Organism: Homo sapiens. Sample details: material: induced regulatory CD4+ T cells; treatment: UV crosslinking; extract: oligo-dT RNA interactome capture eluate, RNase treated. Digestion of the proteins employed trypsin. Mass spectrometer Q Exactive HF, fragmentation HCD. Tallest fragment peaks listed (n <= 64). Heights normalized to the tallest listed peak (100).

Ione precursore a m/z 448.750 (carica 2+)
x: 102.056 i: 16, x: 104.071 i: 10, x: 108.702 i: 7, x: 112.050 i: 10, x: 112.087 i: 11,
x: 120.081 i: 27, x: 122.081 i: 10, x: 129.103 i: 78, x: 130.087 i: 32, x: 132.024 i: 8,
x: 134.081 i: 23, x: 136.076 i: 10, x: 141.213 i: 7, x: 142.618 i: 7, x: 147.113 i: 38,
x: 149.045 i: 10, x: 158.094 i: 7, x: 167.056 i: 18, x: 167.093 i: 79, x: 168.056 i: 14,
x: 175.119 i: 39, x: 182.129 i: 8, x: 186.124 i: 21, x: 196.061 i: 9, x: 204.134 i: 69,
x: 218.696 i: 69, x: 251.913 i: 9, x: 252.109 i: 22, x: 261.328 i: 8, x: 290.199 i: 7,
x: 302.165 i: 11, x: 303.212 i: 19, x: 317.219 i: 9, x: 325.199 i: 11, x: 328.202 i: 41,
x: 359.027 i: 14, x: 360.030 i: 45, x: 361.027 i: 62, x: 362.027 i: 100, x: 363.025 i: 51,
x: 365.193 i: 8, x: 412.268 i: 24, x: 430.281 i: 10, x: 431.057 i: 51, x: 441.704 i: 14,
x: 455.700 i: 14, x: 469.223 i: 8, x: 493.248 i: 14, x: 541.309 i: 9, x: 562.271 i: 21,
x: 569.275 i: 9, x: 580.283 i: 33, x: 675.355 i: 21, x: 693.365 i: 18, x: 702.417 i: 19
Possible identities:
1. H[Carbamidomethyl]GLQSLGK (confidence 80%)
2. [Carbamidomethyl]-HGLQSLGK (confidence 10%)
The site of the modification is ambiguous.
Precursor neutral mass: 895.485 Da
Fragment assignments (top candidate): 167.093 is a1, 129.103 is y1-H2O, 204.134 is y2, 147.113 is y1, 580.283 is b5, 130.087 is y1-NH3, 252.109 is b2, 675.355 is b6-H2O, 562.271 is b5-H2O, 186.124 is y2-H2O, 702.417 is y7, 693.365 is b6, 493.248 is b4, 317.219 is y3, 365.193 is b3